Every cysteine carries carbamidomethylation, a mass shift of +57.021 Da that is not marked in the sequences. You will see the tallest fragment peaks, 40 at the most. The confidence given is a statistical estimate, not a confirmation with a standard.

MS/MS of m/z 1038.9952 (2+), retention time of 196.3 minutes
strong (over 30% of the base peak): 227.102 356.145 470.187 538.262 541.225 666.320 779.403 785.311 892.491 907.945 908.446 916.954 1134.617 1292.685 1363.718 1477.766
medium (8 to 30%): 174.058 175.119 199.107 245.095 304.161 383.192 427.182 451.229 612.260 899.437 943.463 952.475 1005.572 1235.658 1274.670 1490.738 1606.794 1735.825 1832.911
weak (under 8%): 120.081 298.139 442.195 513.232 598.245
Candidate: [+42.0106]-MAPEENAGTELLLQSFER (confidence 99%)
Monoisotopic mass: 2075.9834 Da | Matched intensity: 94% | Protein's organism: Homo sapiens | Observed mass: 2075.976 Da | Order taken from the database: P3-E4
Marked peaks:
* 120.081 = Imm-F
* 174.058 = b1
* 175.119 = y1
* 199.107 = int(PE-CO)
* 227.102 = int(PE)
* 245.095 = b2
* 298.139 = int(APE)
* 304.161 = y2
* 356.145 = int(PEE)
* 427.182 = int(APEE)
* 451.229 = y3
* 470.187 = int(PEEN)
* 538.262 = y4
* 541.225 = int(PEENA)
* 598.245 = int(PEENAG)
* 666.320 = y5
* 779.403 = y6
* 785.311 = b7
* 892.491 = y7
* 907.945 = y16-H2O++
* 908.446 = y16-NH3++
* 916.954 = y16++
* 943.463 = y17-H2O++
* 952.475 = y17++
* 1005.572 = y8
* 1134.617 = y9
* 1235.658 = y10
* 1274.670 = y11-H2O
* 1292.685 = y11
* 1363.718 = y12
* 1477.766 = y13
* 1606.794 = y14
* 1832.911 = y16

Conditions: The sample was obtained from Homo sapiens. The sample: material: cells; strain: 143B.TK- and its rho0 derivative (mixed); method: SILAC labelling, Q Exactive; silac mix: rho0 cells versus parental 143B.TK- cells. enzyme=trypsin. MS2 fragmentation method: HCD.